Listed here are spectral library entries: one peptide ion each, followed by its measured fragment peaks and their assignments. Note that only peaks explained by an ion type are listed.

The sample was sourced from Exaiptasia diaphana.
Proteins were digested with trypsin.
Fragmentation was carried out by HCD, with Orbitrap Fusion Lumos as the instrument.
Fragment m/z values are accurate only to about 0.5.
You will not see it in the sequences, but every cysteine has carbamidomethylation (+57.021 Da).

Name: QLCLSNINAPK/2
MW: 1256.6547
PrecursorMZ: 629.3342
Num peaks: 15
129.13 100 y1-H2O
147.12 35 y1
214.17 53 a2
226.14 29 y2-H2O
242.18 30 b2
244.19 69 y2
315.22 29 y3
429.25 39 y4
620.59 69 parent-H2O++
656.42 29 y6
743.48 67 y7
744.49 30 y7 iso1
856.56 35 y8
996.52 23 b9-H2O
1016.57 51 y9
Estimated probability: 0.99

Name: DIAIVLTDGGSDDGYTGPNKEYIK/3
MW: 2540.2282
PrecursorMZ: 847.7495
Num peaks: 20
129.12 22 y1-H2O
136.10 24 imm(Y)
147.16 20 y1
201.13 55 a2
229.17 55 b2
260.21 15 y2
300.15 100 b3
413.30 36 b4
512.40 19 b5
635.40 15 y11++
851.14 48 y16++
908.64 26 y17++
948.57 27 y8
958.98 24 y18++
986.70 39 b20-H2O++
1015.79 38 y19++
1049.66 23 y9
1050.65 15 y9 iso1
1269.71 18 y11
1270.72 15 y11 iso1
Estimated probability: 0.99